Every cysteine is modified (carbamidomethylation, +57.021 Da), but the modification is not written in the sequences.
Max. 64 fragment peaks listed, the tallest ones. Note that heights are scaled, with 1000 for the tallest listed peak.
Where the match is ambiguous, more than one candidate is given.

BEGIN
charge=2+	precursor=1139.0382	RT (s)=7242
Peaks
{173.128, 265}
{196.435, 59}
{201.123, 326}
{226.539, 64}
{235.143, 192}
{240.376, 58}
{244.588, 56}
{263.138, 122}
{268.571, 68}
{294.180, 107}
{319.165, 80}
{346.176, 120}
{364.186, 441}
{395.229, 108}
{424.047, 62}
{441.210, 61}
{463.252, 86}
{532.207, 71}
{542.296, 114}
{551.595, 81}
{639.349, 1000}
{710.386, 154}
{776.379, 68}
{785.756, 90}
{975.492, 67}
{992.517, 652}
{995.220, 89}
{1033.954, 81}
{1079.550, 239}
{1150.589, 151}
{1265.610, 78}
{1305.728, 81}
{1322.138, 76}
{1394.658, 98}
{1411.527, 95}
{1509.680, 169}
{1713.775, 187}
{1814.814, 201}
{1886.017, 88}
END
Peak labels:
- 294.180: y(2) +FK
- 395.229: y(3) +T
- 542.296: y(4) +F
- 639.349: y(5) +P
- 710.386: y(6) +A
- 992.517: y(9) +PNA
- 1079.550: y(10) +S
- 1150.589: y(11) +A
- 1265.610: y(12) +D
- 1394.658: y(13) +E
- 1509.680: y(14) +D
- 1713.775: y(16) +GF
- 1814.814: y(17) +T
- 201.123: b(2) +TV
- 364.186: b(3) +Y
- 463.252: b(4) +V
- 975.492: y(9)-17
- 346.176: b(3)-18
- 173.128: a(2)
- 235.143: int(VY-28)
- 263.138: int(VY)
Candidates, best first:
#1 TVYVTGFDEDASPNAAPFTFK, 99%
Modifications: none
Precursor error: -0.8 ppm
Bonds covered: 15 of 20
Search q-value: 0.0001
From protein: Uncharacterized LOC115591284 (LOC115591284, A0A671UTC1)
Protein positions: 631-651
Species: Sparus aurata
Observed mass: 2276.062 Da
Residues the ladder does not order: T1-V2, G6-F7, P13-A15, F20-K21

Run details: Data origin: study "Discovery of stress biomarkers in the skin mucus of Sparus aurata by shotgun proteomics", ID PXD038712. Sampled organism(s): Sparus aurata. Experimental condition: material: skin mucus; treatment: hypoxia. Enzyme used for proteolysis: trypsin. The spectra were recorded on Q Exactive.